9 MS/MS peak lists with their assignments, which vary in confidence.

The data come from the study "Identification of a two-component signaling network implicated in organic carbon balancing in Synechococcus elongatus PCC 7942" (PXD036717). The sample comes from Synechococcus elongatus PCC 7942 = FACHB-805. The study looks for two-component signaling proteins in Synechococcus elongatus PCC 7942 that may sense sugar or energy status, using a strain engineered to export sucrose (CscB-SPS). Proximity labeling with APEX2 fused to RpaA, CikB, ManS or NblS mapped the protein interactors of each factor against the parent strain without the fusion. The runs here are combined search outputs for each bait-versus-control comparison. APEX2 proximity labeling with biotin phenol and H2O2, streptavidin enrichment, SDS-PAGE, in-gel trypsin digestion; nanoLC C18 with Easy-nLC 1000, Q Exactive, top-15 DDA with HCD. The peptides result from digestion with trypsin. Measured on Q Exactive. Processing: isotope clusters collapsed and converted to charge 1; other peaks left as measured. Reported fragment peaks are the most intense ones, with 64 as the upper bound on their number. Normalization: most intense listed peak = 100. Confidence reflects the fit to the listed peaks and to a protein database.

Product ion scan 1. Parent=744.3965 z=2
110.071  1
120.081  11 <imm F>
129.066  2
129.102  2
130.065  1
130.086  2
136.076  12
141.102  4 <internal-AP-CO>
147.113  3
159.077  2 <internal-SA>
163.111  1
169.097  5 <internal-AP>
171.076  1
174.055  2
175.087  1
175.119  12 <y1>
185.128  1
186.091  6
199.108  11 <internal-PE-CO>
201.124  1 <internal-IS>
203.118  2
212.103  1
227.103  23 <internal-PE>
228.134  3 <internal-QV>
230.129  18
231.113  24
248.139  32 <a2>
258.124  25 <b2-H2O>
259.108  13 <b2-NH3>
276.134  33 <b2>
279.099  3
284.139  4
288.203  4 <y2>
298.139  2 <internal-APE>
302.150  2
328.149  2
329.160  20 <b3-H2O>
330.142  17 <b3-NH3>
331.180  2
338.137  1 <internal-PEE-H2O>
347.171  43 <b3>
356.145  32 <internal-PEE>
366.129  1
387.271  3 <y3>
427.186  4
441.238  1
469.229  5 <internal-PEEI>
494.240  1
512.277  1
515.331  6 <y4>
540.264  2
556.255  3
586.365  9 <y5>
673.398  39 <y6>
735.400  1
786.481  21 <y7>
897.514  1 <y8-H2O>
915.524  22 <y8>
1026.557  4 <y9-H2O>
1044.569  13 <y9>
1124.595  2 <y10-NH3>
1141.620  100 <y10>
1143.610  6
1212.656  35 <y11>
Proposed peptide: QFAPEEISAQVLR (0.99)
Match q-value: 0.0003
Neutral mass: 1486.778 Da
Order taken from the database: Q1-F2

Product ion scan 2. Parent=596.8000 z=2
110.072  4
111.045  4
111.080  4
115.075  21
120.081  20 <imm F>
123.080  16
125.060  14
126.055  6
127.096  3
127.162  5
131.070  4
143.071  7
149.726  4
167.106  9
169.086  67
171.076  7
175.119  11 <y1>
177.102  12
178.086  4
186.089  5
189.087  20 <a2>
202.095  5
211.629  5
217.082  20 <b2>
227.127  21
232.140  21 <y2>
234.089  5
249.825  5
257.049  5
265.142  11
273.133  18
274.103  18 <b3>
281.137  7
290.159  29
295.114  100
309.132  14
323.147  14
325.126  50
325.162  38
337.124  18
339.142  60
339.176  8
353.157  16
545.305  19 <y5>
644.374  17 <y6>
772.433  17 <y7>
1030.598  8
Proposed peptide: SEGFQVAIEGR (0.99)
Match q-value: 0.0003
Source protein: Heat shock protein DnaJ-like (Synpcc7942_2306, Q31KT3)
Neutral mass: 1191.585 Da
Order taken from the database: S1-E2, A7-E9

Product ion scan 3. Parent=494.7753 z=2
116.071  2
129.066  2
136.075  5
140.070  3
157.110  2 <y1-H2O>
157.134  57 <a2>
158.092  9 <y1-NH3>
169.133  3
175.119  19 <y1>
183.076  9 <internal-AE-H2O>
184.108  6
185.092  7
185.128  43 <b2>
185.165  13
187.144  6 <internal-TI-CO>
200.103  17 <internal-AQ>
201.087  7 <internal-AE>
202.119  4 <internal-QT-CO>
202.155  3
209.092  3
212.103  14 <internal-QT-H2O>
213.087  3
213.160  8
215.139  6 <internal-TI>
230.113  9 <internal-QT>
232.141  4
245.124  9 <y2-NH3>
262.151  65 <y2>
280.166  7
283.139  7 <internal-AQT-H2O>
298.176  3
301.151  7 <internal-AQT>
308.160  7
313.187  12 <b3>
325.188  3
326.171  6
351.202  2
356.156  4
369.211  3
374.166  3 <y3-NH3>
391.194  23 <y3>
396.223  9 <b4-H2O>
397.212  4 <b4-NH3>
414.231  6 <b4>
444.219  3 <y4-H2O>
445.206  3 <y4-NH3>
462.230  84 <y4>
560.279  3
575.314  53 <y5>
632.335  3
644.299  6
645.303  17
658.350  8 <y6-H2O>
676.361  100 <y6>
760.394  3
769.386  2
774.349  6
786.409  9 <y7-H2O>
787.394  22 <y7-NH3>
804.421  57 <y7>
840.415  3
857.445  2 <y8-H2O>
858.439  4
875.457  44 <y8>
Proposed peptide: IAQTIAESR (0.99)
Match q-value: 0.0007
Source protein: Allophycocyanin alpha chain (apcA, P06112)
Neutral mass: 987.536 Da
Order taken from the database: none

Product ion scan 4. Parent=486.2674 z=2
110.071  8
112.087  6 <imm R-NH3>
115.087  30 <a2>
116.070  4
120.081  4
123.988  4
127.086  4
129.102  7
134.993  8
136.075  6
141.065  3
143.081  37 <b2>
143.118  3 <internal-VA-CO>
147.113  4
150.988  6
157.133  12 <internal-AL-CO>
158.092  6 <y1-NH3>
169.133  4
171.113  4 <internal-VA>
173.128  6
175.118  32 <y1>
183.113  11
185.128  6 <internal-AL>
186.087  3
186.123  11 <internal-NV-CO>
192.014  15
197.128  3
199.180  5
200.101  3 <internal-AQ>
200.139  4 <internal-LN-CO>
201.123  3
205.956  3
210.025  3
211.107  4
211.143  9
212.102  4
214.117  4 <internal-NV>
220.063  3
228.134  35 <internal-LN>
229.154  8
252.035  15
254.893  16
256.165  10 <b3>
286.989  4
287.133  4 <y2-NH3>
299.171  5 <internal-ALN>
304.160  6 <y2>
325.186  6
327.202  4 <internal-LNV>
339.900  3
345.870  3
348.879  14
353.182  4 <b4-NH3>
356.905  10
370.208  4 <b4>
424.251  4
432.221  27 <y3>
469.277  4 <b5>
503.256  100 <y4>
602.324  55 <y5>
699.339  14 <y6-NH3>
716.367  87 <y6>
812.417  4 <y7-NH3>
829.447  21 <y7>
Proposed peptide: AALNVAQER (0.99)
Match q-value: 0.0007
Source protein: Pyruvate kinase (Synpcc7942_0098, Q31S39)
Neutral mass: 970.520 Da
Order taken from the database: none

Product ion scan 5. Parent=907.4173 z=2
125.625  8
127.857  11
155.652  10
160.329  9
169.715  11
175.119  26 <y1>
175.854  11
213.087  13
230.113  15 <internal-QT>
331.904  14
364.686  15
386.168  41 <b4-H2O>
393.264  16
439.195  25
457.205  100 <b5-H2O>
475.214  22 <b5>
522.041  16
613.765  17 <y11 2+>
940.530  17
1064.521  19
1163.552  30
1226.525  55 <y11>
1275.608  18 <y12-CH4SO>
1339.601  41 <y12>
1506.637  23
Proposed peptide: SSQTAISSGQTM(+15.99)DETVR (0.60); something else (0.40)
Neutral mass: 1812.820 Da

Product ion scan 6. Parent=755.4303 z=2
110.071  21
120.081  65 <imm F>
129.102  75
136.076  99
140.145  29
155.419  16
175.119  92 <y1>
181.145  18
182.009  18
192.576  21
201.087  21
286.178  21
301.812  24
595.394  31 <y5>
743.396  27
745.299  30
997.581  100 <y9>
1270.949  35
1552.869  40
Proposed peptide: KGQAQPFGTPPLLR (0.60); something else (0.40)
Neutral mass: 1508.846 Da

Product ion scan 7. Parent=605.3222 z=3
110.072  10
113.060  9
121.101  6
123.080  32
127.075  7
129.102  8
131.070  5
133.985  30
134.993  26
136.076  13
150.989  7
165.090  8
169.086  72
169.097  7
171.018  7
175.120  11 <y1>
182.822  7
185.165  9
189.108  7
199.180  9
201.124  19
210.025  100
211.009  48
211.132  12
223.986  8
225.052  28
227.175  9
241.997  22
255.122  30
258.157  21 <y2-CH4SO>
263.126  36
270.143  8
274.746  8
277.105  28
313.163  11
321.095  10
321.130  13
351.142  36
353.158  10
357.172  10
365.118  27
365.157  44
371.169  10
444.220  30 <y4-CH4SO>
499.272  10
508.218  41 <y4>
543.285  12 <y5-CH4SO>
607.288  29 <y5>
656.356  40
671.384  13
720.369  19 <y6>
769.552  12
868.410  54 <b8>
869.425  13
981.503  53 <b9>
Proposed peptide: AALREDPDIILVGEM(+15.99)R (0.90)
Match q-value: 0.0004
Neutral mass: 1812.945 Da
Order taken from the database: A1-D8, G13-M15

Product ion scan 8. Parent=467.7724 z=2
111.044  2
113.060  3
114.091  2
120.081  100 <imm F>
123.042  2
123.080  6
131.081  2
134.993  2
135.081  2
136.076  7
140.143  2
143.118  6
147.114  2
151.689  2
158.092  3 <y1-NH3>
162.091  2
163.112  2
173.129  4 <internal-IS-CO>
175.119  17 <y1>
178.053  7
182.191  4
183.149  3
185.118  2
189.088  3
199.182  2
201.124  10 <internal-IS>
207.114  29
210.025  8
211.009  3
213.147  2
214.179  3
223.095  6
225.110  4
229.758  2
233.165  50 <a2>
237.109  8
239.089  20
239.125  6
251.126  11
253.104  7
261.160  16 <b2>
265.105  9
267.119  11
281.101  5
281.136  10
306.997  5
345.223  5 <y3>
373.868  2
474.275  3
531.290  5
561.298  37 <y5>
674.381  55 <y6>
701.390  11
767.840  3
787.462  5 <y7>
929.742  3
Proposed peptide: FLISEAVR (0.99)
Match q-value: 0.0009
Neutral mass: 933.530 Da
Order taken from the database: S4-E5, A6-V7

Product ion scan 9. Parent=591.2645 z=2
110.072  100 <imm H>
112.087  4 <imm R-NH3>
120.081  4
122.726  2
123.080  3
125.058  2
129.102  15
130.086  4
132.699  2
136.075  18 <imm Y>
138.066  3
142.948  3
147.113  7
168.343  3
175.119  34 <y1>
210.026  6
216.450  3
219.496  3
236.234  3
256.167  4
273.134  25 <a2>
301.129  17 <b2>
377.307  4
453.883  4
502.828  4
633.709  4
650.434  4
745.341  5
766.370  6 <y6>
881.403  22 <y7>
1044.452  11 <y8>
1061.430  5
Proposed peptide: HYDAYEIDR (0.99)
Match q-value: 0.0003
Source protein: DEAD/DEAH box helicase-like (Synpcc7942_1065, Q31PC4)
Neutral mass: 1180.514 Da
Order taken from the database: A4-D8